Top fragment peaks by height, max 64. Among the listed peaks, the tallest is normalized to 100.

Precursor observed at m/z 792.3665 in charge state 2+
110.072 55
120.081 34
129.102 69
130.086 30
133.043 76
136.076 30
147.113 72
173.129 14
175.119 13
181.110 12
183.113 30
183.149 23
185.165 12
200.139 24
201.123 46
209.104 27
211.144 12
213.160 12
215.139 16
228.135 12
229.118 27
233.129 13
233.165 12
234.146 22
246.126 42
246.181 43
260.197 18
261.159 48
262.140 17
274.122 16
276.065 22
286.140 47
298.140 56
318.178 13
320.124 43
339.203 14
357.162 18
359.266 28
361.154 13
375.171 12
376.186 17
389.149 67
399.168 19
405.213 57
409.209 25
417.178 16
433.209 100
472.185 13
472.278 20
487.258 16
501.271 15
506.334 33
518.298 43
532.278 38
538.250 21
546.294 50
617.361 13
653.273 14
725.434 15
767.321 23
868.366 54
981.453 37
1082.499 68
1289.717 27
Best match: LDC(+57.02)LTLTNDEFDK (99%)
Modifications: carbamidomethylation on C3
Chemical formula: C67H106N16O26S
Calculated mass: 1582.7185 Da
Matched intensity: 37%
Bond coverage: 11 of 12
Precursor neutral mass: 1582.718 Da
Order not shown by the fragments: L1-D2
Annotation:
110.072 55 ?
120.081 34 imm. F
129.102 69 y1-H2O
130.086 30 y1-NH3
133.043 76 imm. C(cam)
136.076 30 ?
147.113 72 y1
173.129 14 ?
175.119 13 ?
181.110 12 ?
183.113 30 ?
183.149 23 ?
185.165 12 ?
200.139 24 ?
201.123 46 a2
209.104 27 ?
211.144 12 ?
213.160 12 ?
215.139 16 ?
228.135 12 ?
229.118 27 b2
233.129 13 ?
233.165 12 ?
234.146 22 ?
246.126 42 ?
246.181 43 ?
260.197 18 ?
261.159 48 ?
262.140 17 y2
274.122 16 ?
276.065 22 ?
286.140 47 ?
298.140 56 ?
318.178 13 ?
320.124 43 ?
339.203 14 ?
357.162 18 int. C(+57.02)LT-H2O
359.266 28 ?
361.154 13 a3
375.171 12 int. C(+57.02)LT
376.186 17 ?
389.149 67 b3
399.168 19 ?
405.213 57 ?
409.209 25 y3
417.178 16 ?
433.209 100 ?
472.185 13 ?
472.278 20 ?
487.258 16 ?
501.271 15 ?
506.334 33 ?
518.298 43 ?
532.278 38 ?
538.250 21 y4
546.294 50 ?
617.361 13 ?
653.273 14 y5
725.434 15 ?
767.321 23 y6
868.366 54 y7
981.453 37 y8
1082.499 68 y9
1289.717 27 ?

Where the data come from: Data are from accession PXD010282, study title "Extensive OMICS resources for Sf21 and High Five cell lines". The study's record names Spodoptera frugiperda and Trichoplusia ni. Experimental condition: strain: Sf21; material: cells; extract: tryptic peptides, high pH reversed-phase prefractionated; method: MaxQuant Andromeda peak list, HCD FTMS. Protease used: trypsin. Peaks come from MaxQuant's processed lists, in which most multiply charged fragments are given as 1+.